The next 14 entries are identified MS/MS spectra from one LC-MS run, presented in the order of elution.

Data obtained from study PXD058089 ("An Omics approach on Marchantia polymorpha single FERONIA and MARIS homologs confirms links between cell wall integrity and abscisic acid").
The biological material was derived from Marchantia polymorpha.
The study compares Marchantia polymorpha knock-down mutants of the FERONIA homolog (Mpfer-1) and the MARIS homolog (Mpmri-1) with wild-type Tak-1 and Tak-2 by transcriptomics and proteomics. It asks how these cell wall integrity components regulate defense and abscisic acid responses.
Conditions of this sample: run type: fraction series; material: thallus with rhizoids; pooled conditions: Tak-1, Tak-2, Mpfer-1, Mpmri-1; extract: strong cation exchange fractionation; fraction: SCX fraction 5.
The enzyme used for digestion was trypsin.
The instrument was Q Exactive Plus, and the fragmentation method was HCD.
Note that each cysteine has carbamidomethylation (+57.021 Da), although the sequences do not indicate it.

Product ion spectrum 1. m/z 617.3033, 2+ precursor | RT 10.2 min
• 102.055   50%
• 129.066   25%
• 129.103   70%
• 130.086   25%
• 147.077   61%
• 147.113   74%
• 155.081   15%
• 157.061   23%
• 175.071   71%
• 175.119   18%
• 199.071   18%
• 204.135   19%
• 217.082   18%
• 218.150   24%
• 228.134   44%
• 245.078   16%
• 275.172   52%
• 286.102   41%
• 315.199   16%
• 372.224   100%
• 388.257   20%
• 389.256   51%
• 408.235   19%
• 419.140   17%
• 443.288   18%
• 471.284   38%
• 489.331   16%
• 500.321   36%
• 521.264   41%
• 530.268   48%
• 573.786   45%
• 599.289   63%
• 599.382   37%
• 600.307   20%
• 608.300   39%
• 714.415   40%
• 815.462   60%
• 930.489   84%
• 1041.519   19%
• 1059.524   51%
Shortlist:
* SSEDTDVKGPAK (0.99)
Modifications: none
Monoisotopic mass: 1232.5885 Da
Error: +2.9 ppm
Peaks accounted for: 102.055 [immonium E] | 129.103 [y1-H2O+] | 130.086 [y1-NH3+] | 147.077 [a2+] | 147.113 [y1+] | 155.081 [int(GP)] | 157.061 [b2-H2O+] | 175.071 [b2+] | 199.071 [int(SE-H2O)] | 217.082 [int(SE)] | 218.150 [y2+] | 245.078 [int(ED)] | 286.102 [b3-H2O+] | 315.199 [y3+] | 372.224 [y4+] | 408.235 [y8++] | 419.140 [b4+] | 500.321 [y5+] | 521.264 [y10-H2O++] | 530.268 [y10++] | 573.786 [y11++] | 599.382 [y6+] | 608.300 [prec-H2O++] | 714.415 [y7+] | 815.462 [y8+] | 930.489 [y9+] | 1041.519 [y10-H2O+] | 1059.524 [y10+]

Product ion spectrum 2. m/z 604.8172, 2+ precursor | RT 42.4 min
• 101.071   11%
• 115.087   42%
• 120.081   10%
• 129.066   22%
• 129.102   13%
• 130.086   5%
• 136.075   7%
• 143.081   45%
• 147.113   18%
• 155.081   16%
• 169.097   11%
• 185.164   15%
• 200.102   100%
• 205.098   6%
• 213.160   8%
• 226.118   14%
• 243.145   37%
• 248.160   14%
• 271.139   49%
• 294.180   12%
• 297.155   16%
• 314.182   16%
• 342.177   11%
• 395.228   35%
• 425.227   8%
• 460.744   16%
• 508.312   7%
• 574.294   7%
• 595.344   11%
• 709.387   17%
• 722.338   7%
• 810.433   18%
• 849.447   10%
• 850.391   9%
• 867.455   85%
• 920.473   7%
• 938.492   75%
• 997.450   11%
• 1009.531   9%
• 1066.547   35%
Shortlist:
* AAGAAGTNSITFK (0.99)
Modifications: none
Monoisotopic mass: 1207.6197 Da
Error: +0.1 ppm
Peaks accounted for: 101.071 [int(AG-CO)] | 115.087 [a2+] | 120.081 [immonium F] | 129.066 [int(AG)] | 129.102 [y1-H2O+] | 130.086 [y1-NH3+] | 143.081 [b2+] | 147.113 [y1+] | 200.102 [b3+] | 243.145 [a4+] | 271.139 [b4+] | 294.180 [y2+] | 314.182 [a5+] | 342.177 [b5+] | 395.228 [y3+] | 425.227 [y8-H2O++] | 460.744 [y9-H2O++] | 508.312 [y4+] | 595.344 [y5+] | 709.387 [y6+] | 810.433 [y7+] | 849.447 [y8-H2O+] | 867.455 [y8+] | 920.473 [y9-H2O+] | 938.492 [y9+] | 1009.531 [y10+] | 1066.547 [y11+]

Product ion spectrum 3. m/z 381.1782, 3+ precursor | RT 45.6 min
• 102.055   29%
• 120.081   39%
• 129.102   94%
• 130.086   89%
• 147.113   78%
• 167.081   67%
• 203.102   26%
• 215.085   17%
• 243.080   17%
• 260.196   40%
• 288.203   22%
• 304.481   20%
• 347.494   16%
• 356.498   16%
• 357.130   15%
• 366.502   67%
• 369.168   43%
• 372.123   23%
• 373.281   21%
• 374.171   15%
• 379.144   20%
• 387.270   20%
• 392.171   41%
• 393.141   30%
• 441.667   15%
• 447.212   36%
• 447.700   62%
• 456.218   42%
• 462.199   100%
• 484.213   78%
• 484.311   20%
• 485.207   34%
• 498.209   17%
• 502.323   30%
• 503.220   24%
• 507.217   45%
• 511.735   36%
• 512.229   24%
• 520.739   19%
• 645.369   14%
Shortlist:
* TVASFCAEEK (0.90)
Modifications: only the fixed ones
Monoisotopic mass: 1140.5121 Da
Error: +0.6 ppm
Peaks accounted for: 102.055 [immonium E] | 120.081 [immonium F] | 129.102 [y1-H2O+] | 130.086 [y1-NH3+] | 147.113 [y1+] | 203.102 [y3++] | 347.494 [y9+++] | 379.144 [int(FCA)] | 392.171 [y6++] | 462.199 [y8-H2O++] | 511.735 [y9-H2O++] | 512.229 [y9-NH3++] | 520.739 [y9++]

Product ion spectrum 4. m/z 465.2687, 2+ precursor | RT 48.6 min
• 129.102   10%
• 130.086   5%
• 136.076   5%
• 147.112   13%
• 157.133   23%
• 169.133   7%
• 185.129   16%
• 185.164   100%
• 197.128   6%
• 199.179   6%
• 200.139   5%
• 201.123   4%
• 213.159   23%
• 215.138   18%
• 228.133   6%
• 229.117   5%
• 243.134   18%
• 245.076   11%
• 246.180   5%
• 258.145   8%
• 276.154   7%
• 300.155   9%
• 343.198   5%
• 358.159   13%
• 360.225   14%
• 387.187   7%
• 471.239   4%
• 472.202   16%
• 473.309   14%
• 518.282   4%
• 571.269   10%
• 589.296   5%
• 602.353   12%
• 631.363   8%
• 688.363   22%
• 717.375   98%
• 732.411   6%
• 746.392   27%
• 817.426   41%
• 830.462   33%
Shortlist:
* VLDEINVK (0.99)
Modifications: none
Monoisotopic mass: 928.5229 Da
Error: -0.1 ppm
Peaks accounted for: 129.102 [y1-H2O+] | 130.086 [y1-NH3+] | 147.112 [y1+] | 185.164 [a2+] | 200.139 [int(IN-CO)] | 201.123 [int(LD-CO)] | 213.159 [b2+] | 215.138 [int(EI-CO)] | 228.133 [int(IN)] | 229.117 [int(LD)] | 243.134 [int(EI)] | 245.076 [int(DE)] | 246.180 [y2+] | 343.198 [y3-NH3+] | 358.159 [int(LDE)] | 360.225 [y3+] | 472.202 [int(DEIN)] | 473.309 [y4+] | 602.353 [y5+] | 717.375 [y6+] | 830.462 [y7+]
Further peaks fit a co-eluting peptide: IADLIEEK, charge 2, m/z 465.76; its peaks: 185.129 [b2+] | 276.154 [y2+] | 300.155 [b3+] | 518.282 [y4+] | 631.363 [y5+] | 746.392 [y6+] | 817.426 [y7+]

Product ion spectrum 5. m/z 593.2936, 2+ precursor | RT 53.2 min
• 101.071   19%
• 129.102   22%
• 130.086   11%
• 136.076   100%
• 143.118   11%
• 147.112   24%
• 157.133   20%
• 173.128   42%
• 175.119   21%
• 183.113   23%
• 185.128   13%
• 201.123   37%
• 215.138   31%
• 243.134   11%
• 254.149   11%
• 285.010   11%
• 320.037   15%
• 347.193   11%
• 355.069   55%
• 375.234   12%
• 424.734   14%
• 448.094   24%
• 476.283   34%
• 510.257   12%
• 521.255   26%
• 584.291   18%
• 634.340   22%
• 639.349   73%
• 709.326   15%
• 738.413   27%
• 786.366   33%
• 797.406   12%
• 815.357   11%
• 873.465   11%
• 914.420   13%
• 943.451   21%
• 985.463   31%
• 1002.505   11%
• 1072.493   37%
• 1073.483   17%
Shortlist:
* ISAQFEYAEK (0.99)
Modifications: none
Monoisotopic mass: 1184.5714 Da
Error: +1.1 ppm
Peaks accounted for: 101.071 [immonium Q] | 129.102 [y1-H2O+] | 130.086 [y1-NH3+] | 136.076 [immonium Y] | 147.112 [y1+] | 173.128 [a2+] | 183.113 [b2-H2O+] | 201.123 [b2+] | 254.149 [b3-H2O+] | 347.193 [y3+] | 510.257 [y4+] | 584.291 [prec-H2O++] | 786.366 [y6+] | 914.420 [y7+] | 985.463 [y8+] | 1072.493 [y9+]

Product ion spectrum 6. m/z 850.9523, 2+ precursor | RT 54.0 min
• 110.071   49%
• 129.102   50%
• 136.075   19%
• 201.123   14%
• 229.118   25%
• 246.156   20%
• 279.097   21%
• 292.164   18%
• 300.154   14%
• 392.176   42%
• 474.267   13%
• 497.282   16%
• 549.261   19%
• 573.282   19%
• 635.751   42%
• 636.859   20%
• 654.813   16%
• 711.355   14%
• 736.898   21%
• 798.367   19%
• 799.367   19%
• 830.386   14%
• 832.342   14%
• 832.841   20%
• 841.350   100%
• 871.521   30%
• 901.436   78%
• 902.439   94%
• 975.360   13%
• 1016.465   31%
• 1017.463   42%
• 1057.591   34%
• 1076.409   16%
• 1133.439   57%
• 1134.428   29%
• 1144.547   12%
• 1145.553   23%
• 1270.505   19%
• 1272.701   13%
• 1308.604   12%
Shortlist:
* DIAESKGEPVVLASASK (0.90)
Modifications: none
Monoisotopic mass: 1699.8992 Da
Error: -5.4 ppm
Peaks accounted for: 129.102 [y1-H2O+] | 201.123 [a2+] | 229.118 [b2+] | 300.154 [b3+] | 636.859 [y13++] | 736.898 [y15++] | 830.386 [b8+] | 871.521 [y9+] | 1057.591 [y11+] | 1272.701 [y13+]

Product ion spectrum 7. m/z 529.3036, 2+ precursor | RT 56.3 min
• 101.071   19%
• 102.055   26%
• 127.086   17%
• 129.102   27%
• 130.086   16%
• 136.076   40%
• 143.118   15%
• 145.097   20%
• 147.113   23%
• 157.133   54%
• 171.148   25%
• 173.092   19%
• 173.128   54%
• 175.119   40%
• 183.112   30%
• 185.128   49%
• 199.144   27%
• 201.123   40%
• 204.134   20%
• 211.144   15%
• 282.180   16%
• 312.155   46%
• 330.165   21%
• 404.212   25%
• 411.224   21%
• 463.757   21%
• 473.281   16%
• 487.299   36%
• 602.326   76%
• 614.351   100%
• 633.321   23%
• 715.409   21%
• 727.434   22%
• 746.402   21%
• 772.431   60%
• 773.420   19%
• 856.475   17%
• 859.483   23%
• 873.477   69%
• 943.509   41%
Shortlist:
* LATGIDVNVR (0.99)
Modifications: none
Monoisotopic mass: 1056.5928 Da
Error: -0.1 ppm
Peaks accounted for: 157.133 [a2+] | 175.119 [y1+] | 185.128 [b2+] | 463.757 [y9-H2O++] | 487.299 [y4+] | 602.326 [y5+] | 715.409 [y6+] | 772.431 [y7+] | 873.477 [y8+]

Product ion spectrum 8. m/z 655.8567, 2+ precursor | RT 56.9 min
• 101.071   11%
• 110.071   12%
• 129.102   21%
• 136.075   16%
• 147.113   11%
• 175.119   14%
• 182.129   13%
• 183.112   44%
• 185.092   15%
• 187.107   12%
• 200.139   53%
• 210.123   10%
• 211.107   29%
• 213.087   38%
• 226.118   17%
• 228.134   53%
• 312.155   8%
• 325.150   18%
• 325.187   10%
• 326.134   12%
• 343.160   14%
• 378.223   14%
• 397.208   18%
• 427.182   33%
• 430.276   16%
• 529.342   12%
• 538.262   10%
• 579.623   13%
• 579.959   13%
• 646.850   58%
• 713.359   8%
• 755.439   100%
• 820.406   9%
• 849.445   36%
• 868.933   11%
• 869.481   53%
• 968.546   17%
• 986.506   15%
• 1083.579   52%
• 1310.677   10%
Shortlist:
* QVDVNPEVGVVR (0.99)
Modifications: none
Monoisotopic mass: 1309.6990 Da
Error: -0.1 ppm
Peaks accounted for: 101.071 [a1+] | 175.119 [y1+] | 200.139 [a2+] | 210.123 [b2-H2O+] | 211.107 [b2-NH3+] | 228.134 [b2+] | 325.150 [b3-H2O+] | 326.134 [b3-NH3+] | 343.160 [b3+] | 378.223 [y7++] | 430.276 [y4+] | 529.342 [y5+] | 538.262 [b5-H2O+] | 646.850 [prec-H2O++] | 755.439 [y7+] | 869.481 [y8+] | 968.546 [y9+] | 1083.579 [y10+]
Further peaks fit a co-eluting peptide: INPDVDPQVHPYVATGNK, charge 3, m/z 655.33; its peaks: 147.113 [y1+] | 325.187 [b3+] | 849.445 [y8+] | 986.506 [y9+] | 1310.677 [y12+]

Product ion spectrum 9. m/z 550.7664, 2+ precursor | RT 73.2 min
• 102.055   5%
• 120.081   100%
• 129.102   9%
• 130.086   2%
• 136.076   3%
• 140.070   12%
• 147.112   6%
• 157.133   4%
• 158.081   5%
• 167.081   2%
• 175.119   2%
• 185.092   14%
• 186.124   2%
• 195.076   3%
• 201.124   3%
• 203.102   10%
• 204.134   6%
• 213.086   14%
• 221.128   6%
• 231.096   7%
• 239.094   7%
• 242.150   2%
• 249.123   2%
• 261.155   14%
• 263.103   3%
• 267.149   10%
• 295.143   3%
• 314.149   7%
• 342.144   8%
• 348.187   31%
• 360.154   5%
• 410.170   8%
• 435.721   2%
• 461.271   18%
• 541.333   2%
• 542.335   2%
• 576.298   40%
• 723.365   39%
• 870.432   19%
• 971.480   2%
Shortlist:
* ETFFDISGGK (0.99)
Modifications: none
Monoisotopic mass: 1099.5186 Da
Error: -0.3 ppm
Peaks accounted for: 102.055 [a1+] | 120.081 [immonium F] | 129.102 [y1-H2O+] | 130.086 [y1-NH3+] | 147.112 [y1+] | 186.124 [y2-H2O+] | 201.124 [int(IS)] | 203.102 [a2+] | 204.134 [y2+] | 213.086 [b2-H2O+] | 221.128 [int(TF-CO)] | 231.096 [b2+] | 249.123 [int(TF)] | 261.155 [y3+] | 263.103 [int(FD)] | 267.149 [int(FF-CO)] | 295.143 [int(FF)] | 348.187 [y4+] | 360.154 [b3-H2O+] | 410.170 [int(FFD)] | 435.721 [y8++] | 461.271 [y5+] | 576.298 [y6+] | 723.365 [y7+] | 870.432 [y8+] | 971.480 [y9+]

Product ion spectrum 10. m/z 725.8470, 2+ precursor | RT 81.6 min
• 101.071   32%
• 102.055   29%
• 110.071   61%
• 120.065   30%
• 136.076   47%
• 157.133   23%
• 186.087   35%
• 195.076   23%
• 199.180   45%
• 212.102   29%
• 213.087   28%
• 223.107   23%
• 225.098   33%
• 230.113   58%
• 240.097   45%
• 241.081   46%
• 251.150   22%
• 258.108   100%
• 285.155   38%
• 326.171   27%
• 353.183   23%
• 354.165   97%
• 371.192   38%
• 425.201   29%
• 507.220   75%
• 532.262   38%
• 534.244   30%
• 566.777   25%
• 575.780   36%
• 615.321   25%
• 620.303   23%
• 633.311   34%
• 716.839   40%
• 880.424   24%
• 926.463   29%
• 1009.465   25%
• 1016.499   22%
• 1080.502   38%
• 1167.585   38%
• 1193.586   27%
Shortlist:
* QELAEM[Oxidation]ILHSYT (0.99)
Modifications: oxidation on M6
Monoisotopic mass: 1449.6810 Da
Error: -1.1 ppm
Peaks accounted for: 101.071 [a1+] | 102.055 [y1-H2O+] | 110.071 [immonium H] | 120.065 [y1+] | 136.076 [immonium Y] | 225.098 [int(HS)] | 230.113 [a2+] | 240.097 [b2-H2O+] | 241.081 [b2-NH3+] | 251.150 [int(LH)] | 258.108 [b2+] | 353.183 [b3-H2O+] | 354.165 [b3-NH3+] | 371.192 [b3+] | 425.201 [b4-NH3+] | 507.220 [y4+] | 532.262 [b9-H2O++] | 575.780 [b10-H2O++] | 620.303 [y5+] | 716.839 [prec-H2O++] | 880.424 [y7+] | 926.463 [b8-H2O+] | 1009.465 [y8+] | 1016.499 [y9-CH4SO+] | 1080.502 [y9+] | 1193.586 [y10+]

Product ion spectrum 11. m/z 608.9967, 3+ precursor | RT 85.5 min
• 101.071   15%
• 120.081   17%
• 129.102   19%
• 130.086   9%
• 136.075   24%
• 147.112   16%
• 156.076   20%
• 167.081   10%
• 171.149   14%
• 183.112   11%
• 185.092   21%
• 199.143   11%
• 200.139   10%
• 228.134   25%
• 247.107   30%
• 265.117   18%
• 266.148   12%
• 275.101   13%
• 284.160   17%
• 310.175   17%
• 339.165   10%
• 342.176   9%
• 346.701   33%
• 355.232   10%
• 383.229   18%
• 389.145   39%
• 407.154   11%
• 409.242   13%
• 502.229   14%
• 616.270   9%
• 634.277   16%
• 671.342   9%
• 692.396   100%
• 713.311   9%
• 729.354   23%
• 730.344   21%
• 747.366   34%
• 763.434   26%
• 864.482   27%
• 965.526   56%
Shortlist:
* EYNLNLITTAPSVVYK (0.99)
Modifications: none
Monoisotopic mass: 1823.9669 Da
Error: +0.7 ppm
Peaks accounted for: 129.102 [y1-H2O+] | 130.086 [y1-NH3+] | 136.075 [immonium Y] | 147.112 [y1+] | 167.081 [int(PS-H2O)] | 171.149 [int(VV-CO)] | 185.092 [int(PS)] | 199.143 [int(VV)] | 200.139 [int(NL-CO)] | 228.134 [int(NL)] | 265.117 [a2+] | 266.148 [int(PSV-H2O)] | 275.101 [b2-H2O+] | 284.160 [int(PSV)] | 310.175 [y2+] | 342.176 [int(NLN)] | 346.701 [y6++] | 383.229 [int(PSVV)] | 389.145 [b3-H2O+] | 407.154 [b3+] | 409.242 [y3+] | 502.229 [b4-H2O+] | 616.270 [b5-H2O+] | 634.277 [b5+] | 692.396 [y6+] | 729.354 [b6-H2O+] | 730.344 [b6-NH3+] | 747.366 [b6+] | 763.434 [y7+] | 864.482 [y8+] | 965.526 [y9+]

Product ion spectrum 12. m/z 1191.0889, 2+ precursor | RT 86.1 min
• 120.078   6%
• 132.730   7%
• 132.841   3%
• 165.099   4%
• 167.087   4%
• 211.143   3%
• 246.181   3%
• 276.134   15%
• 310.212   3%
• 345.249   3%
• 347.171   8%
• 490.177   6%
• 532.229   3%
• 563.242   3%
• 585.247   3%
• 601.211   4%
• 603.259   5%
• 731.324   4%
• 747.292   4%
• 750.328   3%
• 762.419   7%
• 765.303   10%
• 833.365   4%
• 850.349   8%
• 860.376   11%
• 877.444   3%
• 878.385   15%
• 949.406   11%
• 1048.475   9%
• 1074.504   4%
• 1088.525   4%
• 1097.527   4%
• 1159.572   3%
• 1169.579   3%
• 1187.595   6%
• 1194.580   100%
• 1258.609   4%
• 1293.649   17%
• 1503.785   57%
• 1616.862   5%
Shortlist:
* FQATDSDLPIVPGYDCSGIVVK (0.99)
Modifications: only the fixed ones
Monoisotopic mass: 2380.1621 Da
Error: +0.5 ppm
Peaks accounted for: 120.078 [immonium F] | 211.143 [int(LP)] | 246.181 [y2+] | 276.134 [b2+] | 310.212 [int(PIV)] | 345.249 [y3+] | 347.171 [b3+] | 563.242 [b5+] | 747.292 [b7-H2O+] | 762.419 [y7+] | 765.303 [b7+] | 860.376 [b8-H2O+] | 877.444 [y8+] | 878.385 [b8+] | 1088.525 [b10+] | 1097.527 [y10+] | 1169.579 [b11-H2O+] | 1187.595 [b11+] | 1194.580 [y11+] | 1293.649 [y12+] | 1503.785 [y14+] | 1616.862 [y15+]

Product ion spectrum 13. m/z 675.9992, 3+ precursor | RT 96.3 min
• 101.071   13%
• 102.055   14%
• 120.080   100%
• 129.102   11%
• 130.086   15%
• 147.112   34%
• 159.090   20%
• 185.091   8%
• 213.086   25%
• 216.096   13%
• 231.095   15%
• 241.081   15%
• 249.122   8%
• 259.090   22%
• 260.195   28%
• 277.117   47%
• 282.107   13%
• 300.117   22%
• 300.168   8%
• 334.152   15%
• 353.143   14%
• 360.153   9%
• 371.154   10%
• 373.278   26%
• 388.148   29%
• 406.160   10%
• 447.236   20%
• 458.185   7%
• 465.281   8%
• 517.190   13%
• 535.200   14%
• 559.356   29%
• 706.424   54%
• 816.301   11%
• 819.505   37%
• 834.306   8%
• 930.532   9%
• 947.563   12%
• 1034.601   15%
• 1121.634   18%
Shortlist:
* EEFEPDSASSQIFWLLK (0.99)
Modifications: none
Monoisotopic mass: 2024.9731 Da
Error: +1.3 ppm
Peaks accounted for: 101.071 [immonium Q] | 102.055 [a1+] | 120.080 [immonium F] | 129.102 [y1-H2O+] | 130.086 [y1-NH3+] | 147.112 [y1+] | 159.090 [immonium W] | 185.091 [int(PD-CO)] | 213.086 [int(PD)] | 216.096 [int(SQ)] | 231.095 [a2+] | 241.081 [b2-H2O+] | 249.122 [int(EF-CO)] | 259.090 [b2+] | 260.195 [y2+] | 277.117 [int(EF)] | 282.107 [int(PDS-H2O)] | 300.117 [int(PDS)] | 300.168 [int(WL)] | 334.152 [int(FW)] | 371.154 [int(PDSA)] | 373.278 [y3+] | 388.148 [b3-H2O+] | 406.160 [b3+] | 447.236 [int(IFW)] | 458.185 [int(PDSAS)] | 517.190 [b4-H2O+] | 535.200 [b4+] | 559.356 [y4+] | 706.424 [y5+] | 816.301 [b7-H2O+] | 819.505 [y6+] | 834.306 [b7+] | 930.532 [y7-NH3+] | 947.563 [y7+] | 1034.601 [y8+] | 1121.634 [y9+]

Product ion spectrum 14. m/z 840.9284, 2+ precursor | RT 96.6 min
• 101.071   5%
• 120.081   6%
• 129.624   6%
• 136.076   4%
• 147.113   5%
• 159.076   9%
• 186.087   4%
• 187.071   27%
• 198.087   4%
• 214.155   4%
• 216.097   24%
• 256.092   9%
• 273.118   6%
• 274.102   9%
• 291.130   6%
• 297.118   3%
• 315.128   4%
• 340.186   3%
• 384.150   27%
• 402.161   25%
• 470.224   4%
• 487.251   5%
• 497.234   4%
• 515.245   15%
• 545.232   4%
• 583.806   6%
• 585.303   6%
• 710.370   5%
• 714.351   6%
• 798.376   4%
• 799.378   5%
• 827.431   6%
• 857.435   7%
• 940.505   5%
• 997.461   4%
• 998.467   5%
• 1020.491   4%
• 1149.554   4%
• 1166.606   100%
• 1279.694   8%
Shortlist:
* DASQIPELLEQFYK (0.99)
Modifications: none
Monoisotopic mass: 1679.8407 Da
Error: +0.9 ppm
Peaks accounted for: 101.071 [immonium Q] | 120.081 [immonium F] | 136.076 [immonium Y] | 147.113 [y1+] | 159.076 [a2+] | 187.071 [b2+] | 198.087 [int(SQ-H2O)] | 216.097 [int(SQ)] | 256.092 [b3-H2O+] | 274.102 [b3+] | 340.186 [int(IPE)] | 384.150 [b4-H2O+] | 402.161 [b4+] | 487.251 [a5+] | 497.234 [b5-H2O+] | 515.245 [b5+] | 583.806 [y9++] | 585.303 [y4+] | 710.370 [int(PELLEQ)] | 714.351 [y5+] | 827.431 [y6+] | 940.505 [y7+] | 1166.606 [y9+] | 1279.694 [y10+]